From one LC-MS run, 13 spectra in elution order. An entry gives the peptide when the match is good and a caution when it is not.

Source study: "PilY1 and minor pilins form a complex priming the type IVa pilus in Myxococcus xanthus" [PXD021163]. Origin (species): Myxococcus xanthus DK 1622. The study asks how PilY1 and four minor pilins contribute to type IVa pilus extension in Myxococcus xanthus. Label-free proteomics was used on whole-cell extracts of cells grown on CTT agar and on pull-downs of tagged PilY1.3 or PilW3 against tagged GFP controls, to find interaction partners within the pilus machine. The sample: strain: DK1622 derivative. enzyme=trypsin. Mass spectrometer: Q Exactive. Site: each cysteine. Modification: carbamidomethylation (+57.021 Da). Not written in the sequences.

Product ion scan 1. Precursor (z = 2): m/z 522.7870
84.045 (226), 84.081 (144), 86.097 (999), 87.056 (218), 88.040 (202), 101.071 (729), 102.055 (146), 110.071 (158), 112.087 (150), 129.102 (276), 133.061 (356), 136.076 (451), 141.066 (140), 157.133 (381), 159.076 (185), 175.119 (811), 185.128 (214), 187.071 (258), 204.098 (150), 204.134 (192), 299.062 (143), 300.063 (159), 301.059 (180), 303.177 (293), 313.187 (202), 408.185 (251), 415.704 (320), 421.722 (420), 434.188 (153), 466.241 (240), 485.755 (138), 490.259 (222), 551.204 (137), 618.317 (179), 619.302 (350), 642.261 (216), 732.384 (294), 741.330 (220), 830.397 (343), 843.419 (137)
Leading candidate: LAQLESAQGK
Est. probability: 0.99
Other possibilities: none close
Explained peaks: y(2) at 204.134; y(5) at 490.259; y(6) at 619.302; y(7) at 732.384; y(9)++ at 466.241; b(2) at 185.128; b(3) at 313.187; y(1)-H2O at 129.102; y(8)-NH3 at 843.419; y(8)-H2O++ at 421.722; a(2) at 157.133; Imm-E-H2O at 84.045; Imm-K-NH3 at 84.081; Imm-L/I at 86.097; Imm-Q at 101.071; Imm-E at 102.055

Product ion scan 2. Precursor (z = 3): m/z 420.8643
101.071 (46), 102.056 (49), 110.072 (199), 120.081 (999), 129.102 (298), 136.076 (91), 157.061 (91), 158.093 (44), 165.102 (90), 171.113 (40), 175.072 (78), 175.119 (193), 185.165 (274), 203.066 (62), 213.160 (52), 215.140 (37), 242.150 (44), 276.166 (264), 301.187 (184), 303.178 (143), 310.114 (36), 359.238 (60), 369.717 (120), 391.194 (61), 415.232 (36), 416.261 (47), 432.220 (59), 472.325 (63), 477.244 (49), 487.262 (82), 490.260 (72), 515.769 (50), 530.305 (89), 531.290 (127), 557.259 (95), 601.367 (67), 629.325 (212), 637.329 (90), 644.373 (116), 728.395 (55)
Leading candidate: FCDGHLVEQR
Est. probability: 0.99
Other possibilities: none close
Explained peaks: y(1) at 175.119; y(2) at 303.178; y(3) at 432.220; y(4) at 531.290; y(5) at 644.373; y(8)++ at 477.244; y(9)++ at 557.259; y(1)-NH3 at 158.093; LV-CO internal at 185.165; LV internal at 213.160; DGH internal at 310.114; Imm-Q at 101.071; Imm-E at 102.056; Imm-H at 110.072; Imm-F at 120.081

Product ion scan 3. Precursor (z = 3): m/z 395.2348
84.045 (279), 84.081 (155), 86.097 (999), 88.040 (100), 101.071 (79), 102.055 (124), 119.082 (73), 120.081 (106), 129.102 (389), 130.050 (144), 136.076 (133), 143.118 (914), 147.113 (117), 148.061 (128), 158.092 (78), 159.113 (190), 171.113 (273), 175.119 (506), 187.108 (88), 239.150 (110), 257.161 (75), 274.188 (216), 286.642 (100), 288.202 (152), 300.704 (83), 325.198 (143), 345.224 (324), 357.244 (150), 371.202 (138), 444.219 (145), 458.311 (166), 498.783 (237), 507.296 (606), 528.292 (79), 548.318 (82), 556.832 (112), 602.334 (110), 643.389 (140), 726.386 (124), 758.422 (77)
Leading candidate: AVVRDGQLAVR
Est. probability: 0.99
Other possibilities: none close
Explained peaks: y(1) at 175.119; y(2) at 274.188; y(3) at 345.224; y(4) at 458.311; y(6) at 643.389; y(7) at 758.422; y(9)++ at 507.296; y(10)++ at 556.832; b(2) at 171.113; b(7) at 726.386; y(1)-NH3 at 158.092; y(2)-NH3 at 257.161; y(7)-NH3++ at 371.202; y(9)-NH3++ at 498.783; y(10)-NH3++ at 548.318; a(2) at 143.118; Imm-Q-NH3 at 84.045; Imm-L/I at 86.097; Imm-D at 88.040; Imm-Q at 101.071

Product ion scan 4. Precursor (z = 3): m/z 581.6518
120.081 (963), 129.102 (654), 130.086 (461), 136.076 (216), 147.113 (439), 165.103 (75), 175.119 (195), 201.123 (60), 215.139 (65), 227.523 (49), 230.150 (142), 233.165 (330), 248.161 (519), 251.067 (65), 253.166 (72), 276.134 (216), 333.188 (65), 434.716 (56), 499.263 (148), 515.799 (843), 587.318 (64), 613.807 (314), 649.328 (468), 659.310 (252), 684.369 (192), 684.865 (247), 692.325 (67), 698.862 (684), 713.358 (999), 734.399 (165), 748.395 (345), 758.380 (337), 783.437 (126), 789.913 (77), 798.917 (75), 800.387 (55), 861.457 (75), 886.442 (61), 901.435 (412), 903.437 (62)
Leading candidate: IRNDVDLREDAVVTK
Est. probability: 0.99
Other possibilities: none close
Explained peaks: y(1) at 147.113; y(2) at 248.161; y(9)++ at 515.799; b(4) at 499.263; b(6) at 713.358; b(10)++ at 613.807; b(11)++ at 649.328; b(12)++ at 698.862; b(13)++ at 748.395; b(14)++ at 798.917; y(1)-H2O at 129.102; y(1)-NH3 at 130.086; y(2)-H2O at 230.150; y(4)-NH3++ at 215.139; b(2)-NH3 at 253.166; b(14)-H2O++ at 789.913; VT internal at 201.123

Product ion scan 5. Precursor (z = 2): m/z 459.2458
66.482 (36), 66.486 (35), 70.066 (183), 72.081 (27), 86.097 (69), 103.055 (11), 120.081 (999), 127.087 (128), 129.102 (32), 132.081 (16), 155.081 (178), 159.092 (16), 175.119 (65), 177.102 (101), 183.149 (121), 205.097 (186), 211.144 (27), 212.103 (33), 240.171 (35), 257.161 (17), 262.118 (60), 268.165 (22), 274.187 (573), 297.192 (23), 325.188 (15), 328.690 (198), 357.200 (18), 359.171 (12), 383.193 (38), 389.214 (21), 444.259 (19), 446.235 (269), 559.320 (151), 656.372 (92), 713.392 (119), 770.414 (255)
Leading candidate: FGGPIGDVR
Est. probability: 0.99
Other possibilities: none close
Explained peaks: y(1) at 175.119; y(2) at 274.187; y(3) at 389.214; y(4) at 446.235; y(5) at 559.320; y(6) at 656.372; y(6)++ at 328.690; y(7) at 713.392; y(7)++ at 357.200; y(8) at 770.414; b(2) at 205.097; b(3) at 262.118; b(4) at 359.171; y(2)-NH3 at 257.161; a(2) at 177.102; GP-CO internal at 127.087; GP internal at 155.081; PI-CO internal at 183.149; PI internal at 211.144; GGP internal at 212.103; GPI internal at 268.165; GGPI internal at 325.188; PIGD internal at 383.193; Imm-P at 70.066; Imm-V at 72.081; Imm-L/I at 86.097; Imm-F at 120.081

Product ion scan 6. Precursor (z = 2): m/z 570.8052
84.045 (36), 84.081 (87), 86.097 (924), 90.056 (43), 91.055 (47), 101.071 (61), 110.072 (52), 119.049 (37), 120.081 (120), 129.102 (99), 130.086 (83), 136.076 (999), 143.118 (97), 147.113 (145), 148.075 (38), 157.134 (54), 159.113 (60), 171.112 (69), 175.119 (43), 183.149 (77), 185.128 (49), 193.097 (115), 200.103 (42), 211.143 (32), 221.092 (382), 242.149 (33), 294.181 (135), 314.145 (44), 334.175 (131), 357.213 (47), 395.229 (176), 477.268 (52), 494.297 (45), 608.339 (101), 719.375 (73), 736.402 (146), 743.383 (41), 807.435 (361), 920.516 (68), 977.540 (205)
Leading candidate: YGLAQNVTFK
Est. probability: 0.99
Other possibilities: none close
Explained peaks: y(1) at 147.113; y(2) at 294.181; y(3) at 395.229; y(4) at 494.297; y(5) at 608.339; y(6) at 736.402; y(7) at 807.435; y(8) at 920.516; y(9) at 977.540; b(2) at 221.092; b(3) at 334.175; y(1)-H2O at 129.102; y(1)-NH3 at 130.086; y(4)-NH3 at 477.268; y(6)-NH3 at 719.375; a(2) at 193.097; GL-CO internal at 143.118; LA-CO internal at 157.134; GL internal at 171.112; LA internal at 185.128; AQ internal at 200.103; GLA internal at 242.149; AQN internal at 314.145; Imm-Q-NH3 at 84.045; Imm-K-NH3 at 84.081; Imm-L/I at 86.097; Imm-Q at 101.071; Imm-F at 120.081; Imm-Y at 136.076

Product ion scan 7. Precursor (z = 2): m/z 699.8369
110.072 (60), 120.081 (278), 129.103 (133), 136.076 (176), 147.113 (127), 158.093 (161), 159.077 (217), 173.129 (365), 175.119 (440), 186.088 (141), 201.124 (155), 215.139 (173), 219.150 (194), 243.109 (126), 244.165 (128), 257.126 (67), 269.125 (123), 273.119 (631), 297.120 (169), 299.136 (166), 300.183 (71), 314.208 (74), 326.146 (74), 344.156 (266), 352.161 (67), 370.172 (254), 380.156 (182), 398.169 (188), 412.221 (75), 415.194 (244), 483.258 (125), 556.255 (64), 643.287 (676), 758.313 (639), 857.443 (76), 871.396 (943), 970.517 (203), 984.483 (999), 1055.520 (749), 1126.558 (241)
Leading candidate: GQSAAMSPPPQKEA
Est. probability: 0.90
Other possibilities: none close
Explained peaks: y(9) at 984.483; y(10) at 1055.520; y(11) at 1126.558; b(2) at 186.088; b(3) at 273.119; b(4) at 344.156; b(5) at 415.194; b(4)-H2O at 326.146; b(5)-NH3 at 398.169; a(2) at 158.093; PQKE internal at 483.258

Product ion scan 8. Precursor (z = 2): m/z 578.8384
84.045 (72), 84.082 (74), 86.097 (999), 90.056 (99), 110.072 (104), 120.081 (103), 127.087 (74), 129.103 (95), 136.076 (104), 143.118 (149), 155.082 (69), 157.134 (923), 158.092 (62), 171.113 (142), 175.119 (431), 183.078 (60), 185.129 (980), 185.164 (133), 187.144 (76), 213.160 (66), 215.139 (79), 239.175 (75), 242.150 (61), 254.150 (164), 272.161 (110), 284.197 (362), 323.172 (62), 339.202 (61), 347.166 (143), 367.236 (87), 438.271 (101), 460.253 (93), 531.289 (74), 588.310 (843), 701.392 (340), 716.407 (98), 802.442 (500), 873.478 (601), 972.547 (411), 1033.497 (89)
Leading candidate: AIVATLGAIGDR
Est. probability: 0.99
Other possibilities: none close
Explained peaks: y(1) at 175.119; y(3) at 347.166; y(4) at 460.253; y(5) at 531.289; y(6) at 588.310; y(7) at 701.392; y(8) at 802.442; y(9) at 873.478; y(10) at 972.547; b(2) at 185.129; b(3) at 284.197; y(1)-NH3 at 158.092; b(5)-H2O at 438.271; a(2) at 157.134; VA-CO internal at 143.118; VA internal at 171.113; IV-CO internal at 185.164; TL-CO internal at 187.144; IV internal at 213.160; TL internal at 215.139; LGA internal at 242.150; VAT-H2O internal at 254.150; VAT internal at 272.161; Imm-L/I at 86.097

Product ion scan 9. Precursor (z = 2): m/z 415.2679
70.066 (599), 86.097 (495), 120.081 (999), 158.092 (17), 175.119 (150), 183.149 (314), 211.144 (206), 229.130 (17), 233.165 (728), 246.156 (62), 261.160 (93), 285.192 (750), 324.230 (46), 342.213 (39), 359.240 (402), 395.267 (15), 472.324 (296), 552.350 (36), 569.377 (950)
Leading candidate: FLPLLAR
Est. probability: 0.99
Other possibilities: none close
Explained peaks: y(1) at 175.119; y(2) at 246.156; y(3) at 359.240; y(4) at 472.324; y(5) at 569.377; y(5)++ at 285.192; b(2) at 261.160; y(1)-NH3 at 158.092; y(2)-NH3 at 229.130; y(3)-NH3 at 342.213; y(5)-NH3 at 552.350; a(2) at 233.165; LP-CO internal at 183.149; LP internal at 211.144; LPL internal at 324.230; PLLA internal at 395.267; Imm-P at 70.066; Imm-L/I at 86.097; Imm-F at 120.081

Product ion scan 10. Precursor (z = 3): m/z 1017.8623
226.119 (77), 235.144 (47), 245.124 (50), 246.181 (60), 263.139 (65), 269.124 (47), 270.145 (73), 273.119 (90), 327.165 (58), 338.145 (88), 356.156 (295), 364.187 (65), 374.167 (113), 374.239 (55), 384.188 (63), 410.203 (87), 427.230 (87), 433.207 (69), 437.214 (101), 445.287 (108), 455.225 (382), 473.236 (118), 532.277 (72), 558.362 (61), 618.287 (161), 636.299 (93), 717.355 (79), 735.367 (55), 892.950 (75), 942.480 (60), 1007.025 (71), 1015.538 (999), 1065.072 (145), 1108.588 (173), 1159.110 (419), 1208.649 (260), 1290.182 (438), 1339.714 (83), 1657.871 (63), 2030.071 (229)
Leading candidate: SGGATVYVTSVPQFNTTEQRGEALLAQVK
Est. probability: 0.90
Other possibilities: none close
Explained peaks: y(2) at 246.181; y(3) at 374.239; y(5) at 558.362; y(18) at 2030.071; y(18)++ at 1015.538; y(19)++ at 1065.072; y(20)++ at 1108.588; y(21)++ at 1159.110; y(22)++ at 1208.649; y(23)++ at 1290.182; y(24)++ at 1339.714; b(4) at 273.119; b(5) at 374.167; b(6) at 473.236; b(7) at 636.299; b(8) at 735.367; y(18)-NH3++ at 1007.025; b(5)-H2O at 356.156; b(6)-H2O at 455.225; b(7)-H2O at 618.287; b(8)-H2O at 717.355; a(4) at 245.124; PQ internal at 226.119; VY-CO internal at 235.144; VY internal at 263.139; TVY internal at 364.187

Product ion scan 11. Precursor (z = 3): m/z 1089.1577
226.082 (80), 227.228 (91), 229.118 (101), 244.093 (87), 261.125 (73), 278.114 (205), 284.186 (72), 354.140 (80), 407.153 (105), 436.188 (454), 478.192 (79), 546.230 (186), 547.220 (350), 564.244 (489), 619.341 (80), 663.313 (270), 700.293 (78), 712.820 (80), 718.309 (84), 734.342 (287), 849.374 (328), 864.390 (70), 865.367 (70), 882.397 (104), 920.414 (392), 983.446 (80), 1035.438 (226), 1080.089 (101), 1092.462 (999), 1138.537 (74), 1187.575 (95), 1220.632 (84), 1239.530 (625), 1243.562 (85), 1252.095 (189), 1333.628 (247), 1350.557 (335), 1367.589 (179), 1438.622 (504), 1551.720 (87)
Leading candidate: YNEAGSLFTTADTAGGSALAQFGDADAVQCEK
Est. probability: 0.99
Other possibilities: none close
Explained peaks: y(3) at 436.188; y(4) at 564.244; y(5) at 663.313; y(6) at 734.342; y(7) at 849.374; y(8) at 920.414; y(9) at 1035.438; y(10) at 1092.462; y(11) at 1239.530; y(12) at 1367.589; y(13) at 1438.622; y(14) at 1551.720; b(2) at 278.114; b(3) at 407.153; b(4) at 478.192; b(8) at 882.397; b(9) at 983.446; y(4)-H2O at 546.230; y(4)-NH3 at 547.220; y(12)-NH3 at 1350.557; b(7)-NH3 at 718.309; b(8)-H2O at 864.390; b(8)-NH3 at 865.367; NE-H2O internal at 226.082; NE internal at 244.093

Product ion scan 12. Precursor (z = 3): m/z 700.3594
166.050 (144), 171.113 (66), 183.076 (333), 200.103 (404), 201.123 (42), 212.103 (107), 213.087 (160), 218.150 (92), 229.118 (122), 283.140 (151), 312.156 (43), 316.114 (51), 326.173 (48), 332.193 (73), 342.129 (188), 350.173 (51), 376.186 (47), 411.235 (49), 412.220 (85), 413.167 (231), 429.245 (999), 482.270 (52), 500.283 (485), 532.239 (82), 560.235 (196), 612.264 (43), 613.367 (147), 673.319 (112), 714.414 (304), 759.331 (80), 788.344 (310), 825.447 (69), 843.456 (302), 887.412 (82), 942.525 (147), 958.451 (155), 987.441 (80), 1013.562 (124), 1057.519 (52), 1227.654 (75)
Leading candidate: AQPDEAFIDVAVETLAPNAK
Est. probability: 0.99
Other possibilities: none close
Explained peaks: y(2) at 218.150; y(3) at 332.193; y(4) at 429.245; y(5) at 500.283; y(6) at 613.367; y(7) at 714.414; y(8) at 843.456; y(9) at 942.525; y(10) at 1013.562; y(12) at 1227.654; b(2) at 200.103; b(6) at 612.264; b(7) at 759.331; b(9) at 987.441; y(2)-NH3 at 201.123; y(4)-H2O at 411.235; y(4)-NH3 at 412.220; y(8)-H2O at 825.447; b(2)-NH3 at 183.076; VA internal at 171.113; PN internal at 212.103; PD internal at 213.087; ID internal at 229.118; APN internal at 283.140; DEA internal at 316.114; PDE internal at 342.129; FID internal at 376.186; PDEA internal at 413.167; PDEAF internal at 560.235; PDEAFI internal at 673.319

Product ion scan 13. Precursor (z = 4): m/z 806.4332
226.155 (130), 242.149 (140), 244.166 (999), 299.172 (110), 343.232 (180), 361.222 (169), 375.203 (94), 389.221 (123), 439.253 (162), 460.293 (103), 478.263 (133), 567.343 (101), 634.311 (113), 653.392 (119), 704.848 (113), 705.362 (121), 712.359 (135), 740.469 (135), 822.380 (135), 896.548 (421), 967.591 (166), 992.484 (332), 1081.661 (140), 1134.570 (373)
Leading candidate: ALGFVTSEGQVHLGGAGWGLGFNAGVQAVVVPK
Est. probability: 0.60
Other possibilities: none close
Explained peaks: y(2) at 244.166; y(3) at 343.232; y(7) at 740.469; y(9) at 896.548; y(10) at 967.591; b(3) at 242.149; b(4) at 389.221; y(2)-H2O at 226.155; a(4) at 361.222; VQA internal at 299.172; GLGF internal at 375.203